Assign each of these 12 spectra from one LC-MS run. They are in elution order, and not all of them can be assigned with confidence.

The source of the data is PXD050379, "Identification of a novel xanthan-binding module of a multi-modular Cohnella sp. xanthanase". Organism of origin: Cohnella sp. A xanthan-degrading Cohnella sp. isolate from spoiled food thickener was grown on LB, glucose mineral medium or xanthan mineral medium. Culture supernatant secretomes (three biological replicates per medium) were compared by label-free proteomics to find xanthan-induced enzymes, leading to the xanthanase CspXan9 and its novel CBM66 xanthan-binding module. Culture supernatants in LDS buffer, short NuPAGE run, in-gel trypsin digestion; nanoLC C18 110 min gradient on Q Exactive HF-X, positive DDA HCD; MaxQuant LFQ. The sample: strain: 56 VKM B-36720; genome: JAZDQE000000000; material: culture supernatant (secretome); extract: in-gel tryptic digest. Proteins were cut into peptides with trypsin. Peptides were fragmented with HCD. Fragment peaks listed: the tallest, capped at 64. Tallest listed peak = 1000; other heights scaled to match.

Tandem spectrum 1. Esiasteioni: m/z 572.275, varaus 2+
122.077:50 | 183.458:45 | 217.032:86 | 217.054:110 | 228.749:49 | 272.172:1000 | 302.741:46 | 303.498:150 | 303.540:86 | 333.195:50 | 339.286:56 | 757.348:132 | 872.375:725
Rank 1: DSPETARDPR (0.60)
Peak annotations: 272.17: y2, 872.38: b8, 757.35: b7

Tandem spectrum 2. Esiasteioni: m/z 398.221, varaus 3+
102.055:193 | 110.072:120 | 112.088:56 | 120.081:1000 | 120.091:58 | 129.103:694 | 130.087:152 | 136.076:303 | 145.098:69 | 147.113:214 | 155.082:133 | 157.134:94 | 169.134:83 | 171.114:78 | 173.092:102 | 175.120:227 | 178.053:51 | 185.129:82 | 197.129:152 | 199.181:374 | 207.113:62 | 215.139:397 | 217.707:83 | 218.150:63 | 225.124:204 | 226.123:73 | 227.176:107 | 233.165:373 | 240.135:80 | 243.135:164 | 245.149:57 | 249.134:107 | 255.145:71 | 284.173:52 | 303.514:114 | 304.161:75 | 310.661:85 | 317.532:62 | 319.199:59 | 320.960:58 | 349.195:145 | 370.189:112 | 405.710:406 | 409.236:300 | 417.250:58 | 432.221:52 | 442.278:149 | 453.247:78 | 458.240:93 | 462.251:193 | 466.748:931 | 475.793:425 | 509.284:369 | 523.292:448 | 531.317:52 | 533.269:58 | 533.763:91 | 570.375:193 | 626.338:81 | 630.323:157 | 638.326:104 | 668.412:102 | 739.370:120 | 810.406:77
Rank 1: none found

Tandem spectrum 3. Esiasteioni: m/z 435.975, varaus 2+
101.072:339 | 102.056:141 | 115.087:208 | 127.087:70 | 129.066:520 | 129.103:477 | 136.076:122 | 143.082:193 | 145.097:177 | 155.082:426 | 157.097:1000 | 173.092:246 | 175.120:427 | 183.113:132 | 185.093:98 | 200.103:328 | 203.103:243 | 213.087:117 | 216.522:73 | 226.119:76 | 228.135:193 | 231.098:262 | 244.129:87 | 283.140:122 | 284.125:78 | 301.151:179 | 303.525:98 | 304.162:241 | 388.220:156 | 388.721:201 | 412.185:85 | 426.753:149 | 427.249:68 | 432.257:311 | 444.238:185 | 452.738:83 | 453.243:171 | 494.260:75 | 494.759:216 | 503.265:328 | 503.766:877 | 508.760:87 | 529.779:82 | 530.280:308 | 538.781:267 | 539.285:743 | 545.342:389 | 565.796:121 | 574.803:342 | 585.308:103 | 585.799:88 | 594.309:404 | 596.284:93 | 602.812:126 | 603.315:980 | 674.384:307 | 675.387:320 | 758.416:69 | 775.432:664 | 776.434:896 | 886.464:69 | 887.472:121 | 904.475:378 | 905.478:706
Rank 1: none found
A peptide near this m/z would explain some peaks: VGAATETELKER (3+, m/z 435.23): 157.10: b2, 175.12: y1, 228.14: b3, 304.16: y2, 432.26: y3, 545.34: y4, 674.38: y5, 775.43: y6, 904.48: y7

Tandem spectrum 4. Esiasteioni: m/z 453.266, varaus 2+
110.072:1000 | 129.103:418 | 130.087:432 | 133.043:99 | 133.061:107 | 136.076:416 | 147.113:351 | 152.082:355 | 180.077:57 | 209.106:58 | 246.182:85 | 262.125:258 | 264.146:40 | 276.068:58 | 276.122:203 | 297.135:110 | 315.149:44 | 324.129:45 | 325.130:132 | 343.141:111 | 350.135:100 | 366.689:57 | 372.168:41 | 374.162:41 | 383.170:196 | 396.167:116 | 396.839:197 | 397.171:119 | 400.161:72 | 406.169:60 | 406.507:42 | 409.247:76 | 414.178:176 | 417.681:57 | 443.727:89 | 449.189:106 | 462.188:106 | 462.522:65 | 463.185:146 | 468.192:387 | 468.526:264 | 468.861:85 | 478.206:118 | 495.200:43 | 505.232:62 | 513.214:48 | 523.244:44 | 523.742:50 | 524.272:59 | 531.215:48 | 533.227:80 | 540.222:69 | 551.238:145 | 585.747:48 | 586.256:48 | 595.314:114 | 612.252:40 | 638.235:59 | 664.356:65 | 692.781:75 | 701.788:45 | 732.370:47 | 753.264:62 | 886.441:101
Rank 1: unknown

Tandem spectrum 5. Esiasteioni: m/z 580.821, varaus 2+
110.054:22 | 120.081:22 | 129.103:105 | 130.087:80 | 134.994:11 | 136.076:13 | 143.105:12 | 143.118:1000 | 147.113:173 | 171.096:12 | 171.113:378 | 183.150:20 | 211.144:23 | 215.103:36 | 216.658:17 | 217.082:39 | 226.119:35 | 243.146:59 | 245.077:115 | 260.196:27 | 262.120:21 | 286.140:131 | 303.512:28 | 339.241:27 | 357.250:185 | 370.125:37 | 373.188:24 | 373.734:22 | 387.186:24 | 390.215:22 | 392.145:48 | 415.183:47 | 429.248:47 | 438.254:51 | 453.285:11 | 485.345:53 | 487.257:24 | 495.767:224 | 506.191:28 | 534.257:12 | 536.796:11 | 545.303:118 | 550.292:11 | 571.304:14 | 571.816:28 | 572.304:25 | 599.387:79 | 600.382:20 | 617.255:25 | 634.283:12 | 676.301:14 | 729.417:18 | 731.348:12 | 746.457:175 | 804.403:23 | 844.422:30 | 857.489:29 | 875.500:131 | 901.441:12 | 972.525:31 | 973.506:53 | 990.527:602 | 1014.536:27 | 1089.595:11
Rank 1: none found

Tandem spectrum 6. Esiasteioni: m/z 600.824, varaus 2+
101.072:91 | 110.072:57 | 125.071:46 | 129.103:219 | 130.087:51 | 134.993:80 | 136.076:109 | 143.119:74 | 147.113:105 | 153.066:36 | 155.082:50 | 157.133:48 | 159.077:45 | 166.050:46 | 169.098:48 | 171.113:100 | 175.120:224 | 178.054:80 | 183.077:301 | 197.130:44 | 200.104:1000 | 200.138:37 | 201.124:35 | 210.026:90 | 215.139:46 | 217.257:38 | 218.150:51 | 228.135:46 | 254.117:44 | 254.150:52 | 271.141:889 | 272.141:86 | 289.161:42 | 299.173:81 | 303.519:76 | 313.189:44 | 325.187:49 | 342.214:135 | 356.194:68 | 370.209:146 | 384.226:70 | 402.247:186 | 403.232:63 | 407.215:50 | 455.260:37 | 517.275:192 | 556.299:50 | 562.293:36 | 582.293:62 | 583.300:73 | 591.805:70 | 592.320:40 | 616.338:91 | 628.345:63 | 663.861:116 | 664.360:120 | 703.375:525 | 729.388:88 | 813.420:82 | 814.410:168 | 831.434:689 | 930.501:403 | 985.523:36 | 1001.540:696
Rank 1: unknown

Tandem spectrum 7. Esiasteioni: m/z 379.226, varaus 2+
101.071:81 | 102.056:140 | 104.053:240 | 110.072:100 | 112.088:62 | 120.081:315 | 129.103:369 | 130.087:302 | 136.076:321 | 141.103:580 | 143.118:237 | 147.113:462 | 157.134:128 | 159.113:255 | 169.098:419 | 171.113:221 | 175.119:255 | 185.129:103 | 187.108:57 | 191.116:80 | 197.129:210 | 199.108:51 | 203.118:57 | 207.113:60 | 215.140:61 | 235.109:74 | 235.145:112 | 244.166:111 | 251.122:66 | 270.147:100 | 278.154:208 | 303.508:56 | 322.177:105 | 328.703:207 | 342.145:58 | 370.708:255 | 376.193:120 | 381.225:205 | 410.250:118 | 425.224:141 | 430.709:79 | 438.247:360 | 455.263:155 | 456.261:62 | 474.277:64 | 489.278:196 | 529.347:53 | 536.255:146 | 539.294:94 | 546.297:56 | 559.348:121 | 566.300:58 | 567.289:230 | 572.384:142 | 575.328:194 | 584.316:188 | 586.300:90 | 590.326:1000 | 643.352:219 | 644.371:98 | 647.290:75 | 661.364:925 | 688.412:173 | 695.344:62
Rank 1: TPAILDK (0.65)
Peak annotations: 147.11: y1, 129.10: y1-18, 130.09: y1-17, 171.11: a2, 328.70: y6^2, 559.35: y5, 270.15: b3, 199.11: b2

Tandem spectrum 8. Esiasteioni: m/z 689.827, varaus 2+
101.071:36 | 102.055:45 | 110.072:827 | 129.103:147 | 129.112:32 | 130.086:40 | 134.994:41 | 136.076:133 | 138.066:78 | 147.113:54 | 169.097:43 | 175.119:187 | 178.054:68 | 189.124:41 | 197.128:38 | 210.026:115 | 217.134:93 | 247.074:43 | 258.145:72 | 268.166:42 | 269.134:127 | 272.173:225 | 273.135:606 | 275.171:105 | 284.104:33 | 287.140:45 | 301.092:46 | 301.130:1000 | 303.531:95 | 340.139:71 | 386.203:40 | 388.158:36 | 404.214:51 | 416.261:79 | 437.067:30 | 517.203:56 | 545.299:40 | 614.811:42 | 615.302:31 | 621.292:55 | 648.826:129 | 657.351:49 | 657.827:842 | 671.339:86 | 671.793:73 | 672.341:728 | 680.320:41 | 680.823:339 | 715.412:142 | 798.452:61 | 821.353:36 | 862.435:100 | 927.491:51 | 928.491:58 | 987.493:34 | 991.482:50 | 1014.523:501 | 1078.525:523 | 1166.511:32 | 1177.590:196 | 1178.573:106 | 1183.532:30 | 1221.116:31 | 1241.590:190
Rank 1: HYSWVC[+57.0215]RGGTR (0.35)
Peak annotations: 301.13: b2, 110.07: immonium H, 273.14: a2, 1078.53: y9, 680.82: precursor-18^2, 1241.59: y10, 175.12: y1, 136.08: immonium Y, 621.29: y10^2, 991.48: y8, 388.16: b3

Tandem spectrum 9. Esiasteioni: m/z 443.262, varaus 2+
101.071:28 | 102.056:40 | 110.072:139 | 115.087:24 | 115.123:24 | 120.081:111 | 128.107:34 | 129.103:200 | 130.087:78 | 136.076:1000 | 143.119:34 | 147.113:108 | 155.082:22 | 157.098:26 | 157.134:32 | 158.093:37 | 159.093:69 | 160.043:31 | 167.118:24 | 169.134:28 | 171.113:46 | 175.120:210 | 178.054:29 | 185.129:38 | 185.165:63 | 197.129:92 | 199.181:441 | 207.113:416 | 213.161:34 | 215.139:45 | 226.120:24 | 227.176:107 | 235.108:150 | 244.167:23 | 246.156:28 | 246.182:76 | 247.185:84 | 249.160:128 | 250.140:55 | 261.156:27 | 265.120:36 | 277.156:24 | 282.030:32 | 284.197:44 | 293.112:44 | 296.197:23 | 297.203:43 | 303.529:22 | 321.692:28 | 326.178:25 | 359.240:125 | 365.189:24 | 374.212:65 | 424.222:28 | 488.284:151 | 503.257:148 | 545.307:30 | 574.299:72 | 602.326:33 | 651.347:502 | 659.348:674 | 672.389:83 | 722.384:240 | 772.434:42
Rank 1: LIGVEAAGR (0.60) or LLGVEAAGR (0.30)
The I/L forms fit the peaks equally well.
Peak annotations, assuming the first: 659.35: y7, 199.18: a2, 175.12: y1, 503.26: y5, 227.18: b2, 374.21: y4, 284.20: b3, 772.43: y8, 102.06: immonium E, 158.09: y1-17, 602.33: y6

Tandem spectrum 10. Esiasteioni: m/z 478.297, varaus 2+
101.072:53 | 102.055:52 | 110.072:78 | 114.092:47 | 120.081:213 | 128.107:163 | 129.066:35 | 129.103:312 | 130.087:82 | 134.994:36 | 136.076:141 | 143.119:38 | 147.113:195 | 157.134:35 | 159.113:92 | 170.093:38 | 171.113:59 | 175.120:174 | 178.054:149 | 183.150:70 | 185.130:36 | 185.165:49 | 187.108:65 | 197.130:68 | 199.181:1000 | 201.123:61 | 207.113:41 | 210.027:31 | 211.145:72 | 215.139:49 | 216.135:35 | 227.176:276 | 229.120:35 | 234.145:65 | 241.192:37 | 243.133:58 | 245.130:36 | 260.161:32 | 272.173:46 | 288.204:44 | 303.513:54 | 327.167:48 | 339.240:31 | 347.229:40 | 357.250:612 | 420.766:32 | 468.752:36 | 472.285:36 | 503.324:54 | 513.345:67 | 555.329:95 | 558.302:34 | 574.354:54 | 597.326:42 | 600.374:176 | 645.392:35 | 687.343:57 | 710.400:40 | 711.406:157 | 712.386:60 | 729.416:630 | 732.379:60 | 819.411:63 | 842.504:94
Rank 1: LIESGVPLK (0.95)
PTMs: none | Backbone bonds with an ion: 6 of 8 | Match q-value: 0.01
Peak annotations: 199.18: a2, 729.42: y7, 357.25: y3, 129.10: y1-18, 227.18: b2, 147.11: y1, 600.37: y6, 711.41: y7-18, 842.50: y8, 130.09: y1-17, 211.15: internal-PL, 183.15: internal-PL-28, 197.13: internal-VP, 513.35: y5, 712.39: y7-17, 243.13: internal-IE, 102.06: immonium E, 215.14: internal-IE-28, 339.24: y3-18

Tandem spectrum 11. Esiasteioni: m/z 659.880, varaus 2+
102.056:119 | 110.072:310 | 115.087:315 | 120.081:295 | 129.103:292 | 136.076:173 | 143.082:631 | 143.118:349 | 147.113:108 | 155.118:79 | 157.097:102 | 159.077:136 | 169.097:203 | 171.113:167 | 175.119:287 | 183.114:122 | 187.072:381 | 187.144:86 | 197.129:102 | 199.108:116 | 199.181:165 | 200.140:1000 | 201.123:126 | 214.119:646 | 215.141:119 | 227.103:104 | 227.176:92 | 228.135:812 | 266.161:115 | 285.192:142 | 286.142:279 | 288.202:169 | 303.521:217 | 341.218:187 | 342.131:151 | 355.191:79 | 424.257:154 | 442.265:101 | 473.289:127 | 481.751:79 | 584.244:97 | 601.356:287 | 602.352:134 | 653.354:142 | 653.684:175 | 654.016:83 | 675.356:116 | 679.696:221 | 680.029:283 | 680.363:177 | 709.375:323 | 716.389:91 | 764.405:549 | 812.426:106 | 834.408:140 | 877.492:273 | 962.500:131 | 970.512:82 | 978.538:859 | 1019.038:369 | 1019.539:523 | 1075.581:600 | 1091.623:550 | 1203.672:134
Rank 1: NIITLYQGQLR (0.98)
PTMs: none | Backbone bonds with an ion: 7 of 10 | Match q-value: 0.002
Peak annotations: 200.14: a2, 978.54: y8, 228.14: b2, 1091.62: y9, 764.41: y6, 175.12: y1, 877.49: y7, 341.22: b3, 136.08: immonium Y, 288.20: y2, 424.26: b4-18, 473.29: y4, 442.27: b4

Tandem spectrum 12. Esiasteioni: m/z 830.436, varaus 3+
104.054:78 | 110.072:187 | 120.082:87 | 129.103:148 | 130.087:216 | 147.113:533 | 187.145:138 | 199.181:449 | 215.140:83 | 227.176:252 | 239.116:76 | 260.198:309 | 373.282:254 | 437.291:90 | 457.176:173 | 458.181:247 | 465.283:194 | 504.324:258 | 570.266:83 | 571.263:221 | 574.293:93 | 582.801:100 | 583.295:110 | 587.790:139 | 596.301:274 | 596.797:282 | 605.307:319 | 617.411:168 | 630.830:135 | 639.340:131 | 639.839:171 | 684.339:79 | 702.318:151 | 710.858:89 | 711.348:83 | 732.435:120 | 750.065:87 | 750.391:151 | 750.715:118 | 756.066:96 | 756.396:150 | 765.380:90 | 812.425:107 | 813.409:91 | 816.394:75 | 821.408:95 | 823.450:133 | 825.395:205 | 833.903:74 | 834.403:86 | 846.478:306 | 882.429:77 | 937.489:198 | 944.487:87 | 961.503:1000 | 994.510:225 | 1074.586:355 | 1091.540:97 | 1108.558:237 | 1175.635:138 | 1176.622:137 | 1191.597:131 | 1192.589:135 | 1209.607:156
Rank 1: not identified